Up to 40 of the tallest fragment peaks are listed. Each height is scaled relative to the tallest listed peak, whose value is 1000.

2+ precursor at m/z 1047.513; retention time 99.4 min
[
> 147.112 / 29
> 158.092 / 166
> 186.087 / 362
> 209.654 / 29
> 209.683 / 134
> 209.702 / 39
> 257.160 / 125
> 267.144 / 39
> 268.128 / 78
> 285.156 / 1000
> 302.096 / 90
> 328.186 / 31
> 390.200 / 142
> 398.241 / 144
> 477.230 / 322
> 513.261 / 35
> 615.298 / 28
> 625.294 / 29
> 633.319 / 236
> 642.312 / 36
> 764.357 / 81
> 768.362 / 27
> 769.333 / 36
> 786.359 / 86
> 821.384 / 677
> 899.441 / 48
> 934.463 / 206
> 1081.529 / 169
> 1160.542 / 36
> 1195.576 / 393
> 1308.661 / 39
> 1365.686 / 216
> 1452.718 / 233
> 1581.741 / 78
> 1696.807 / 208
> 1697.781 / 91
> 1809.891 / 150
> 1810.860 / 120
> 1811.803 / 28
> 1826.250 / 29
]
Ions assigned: y1+ at 147.112, a2+ at 158.092, b2+ at 186.087, a3+ at 257.160, b3-H2O+ at 267.144, b3-NH3+ at 268.128, b3+ at 285.156, internal VLD at 328.186, y4+ at 390.200, b4+ at 398.241, y5+ at 477.230, b5+ at 513.261, y7-H2O+ at 615.298, b6-NH3+ at 625.294, y7+ at 633.319, b6+ at 642.312, y8+ at 764.357, b8-H2O+ at 768.362, b8-NH3+ at 769.333, b8+ at 786.359, y9+ at 821.384, b9+ at 899.441, y10+ at 934.463, y11+ at 1081.529, b11+ at 1160.542, y12+ at 1195.576, y13+ at 1308.661, y14+ at 1365.686, y15+ at 1452.718, y16+ at 1581.741, y17+ at 1696.807, y18+ at 1809.891
Top hit: NAVLDESGINFIGMGVSGGEK (prob. 99%)
Calculated monoisotopic mass: 2093.0099 Da
Intensity explained: 91%
Backbone bonds with an ion: 16 of 20
From protein: 6-phosphogluconate dehydrogenase, decarboxylating (BSQ49_07235, A0A3Q8CDJ1)
Organism: Liquorilactobacillus hordei
Observed mass: 2093.011 Da
Residues the ladder does not order: N1-A2, G15-V16, G18-E20

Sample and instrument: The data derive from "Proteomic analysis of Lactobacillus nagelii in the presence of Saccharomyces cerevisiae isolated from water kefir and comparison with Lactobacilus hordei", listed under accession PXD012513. The protease here was trypsin. Fragmentation was carried out by HCD, with Q Exactive HF as the instrument.